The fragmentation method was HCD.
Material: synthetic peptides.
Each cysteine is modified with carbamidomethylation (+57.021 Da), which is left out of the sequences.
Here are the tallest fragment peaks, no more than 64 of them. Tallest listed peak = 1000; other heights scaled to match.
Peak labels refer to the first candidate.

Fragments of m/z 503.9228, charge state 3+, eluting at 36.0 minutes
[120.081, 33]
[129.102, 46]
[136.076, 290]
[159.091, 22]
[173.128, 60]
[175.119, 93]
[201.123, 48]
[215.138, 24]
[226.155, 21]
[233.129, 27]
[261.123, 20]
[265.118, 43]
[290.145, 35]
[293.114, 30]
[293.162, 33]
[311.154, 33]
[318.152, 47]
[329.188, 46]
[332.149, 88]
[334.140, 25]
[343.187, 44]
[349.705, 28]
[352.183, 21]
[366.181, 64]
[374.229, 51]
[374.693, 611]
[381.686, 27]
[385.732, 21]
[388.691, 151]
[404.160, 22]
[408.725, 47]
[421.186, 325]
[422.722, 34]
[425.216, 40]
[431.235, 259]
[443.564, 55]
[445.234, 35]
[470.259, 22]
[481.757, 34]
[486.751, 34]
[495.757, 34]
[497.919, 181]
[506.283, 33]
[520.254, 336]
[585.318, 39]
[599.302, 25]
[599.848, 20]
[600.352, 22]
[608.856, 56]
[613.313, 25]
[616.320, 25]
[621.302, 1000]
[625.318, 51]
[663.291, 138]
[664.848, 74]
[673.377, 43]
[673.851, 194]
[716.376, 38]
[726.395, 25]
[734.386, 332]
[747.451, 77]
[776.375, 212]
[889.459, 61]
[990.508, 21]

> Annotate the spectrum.
mz,ion
136.076,imm(Y)
173.128,int TV-CO
175.119,y_1
201.123,int TV
215.138,int LT
226.155,int PK
233.129,a_2
261.123,b_2
290.145,y_2
311.154,y_5++
332.149,b_5++
388.691,b_6++
404.160,y_3-NH3
421.186,y_3
445.234,b_7++
486.751,b_8-H2O++
495.757,b_8++
497.919,precursor-H2O+++
520.254,y_4
613.313,int PKNCL
616.320,y_10-H2O++
621.302,y_5
625.318,y_10++
663.291,b_5
664.848,y_11-H2O++
673.851,y_11++
716.376,y_6-H2O
726.395,int PKNCLL
734.386,y_6
776.375,b_6
889.459,b_7
990.508,b_8

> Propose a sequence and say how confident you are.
{"YPKNCLLTVMDR": "firm"}

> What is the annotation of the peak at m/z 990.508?
m/z 990.508 is identified as b_8, representing the first 8 residues (YPKNCLLT), charge 1+.

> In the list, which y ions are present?
y1, y2, y3, y4, y5, y6, y10 and y11.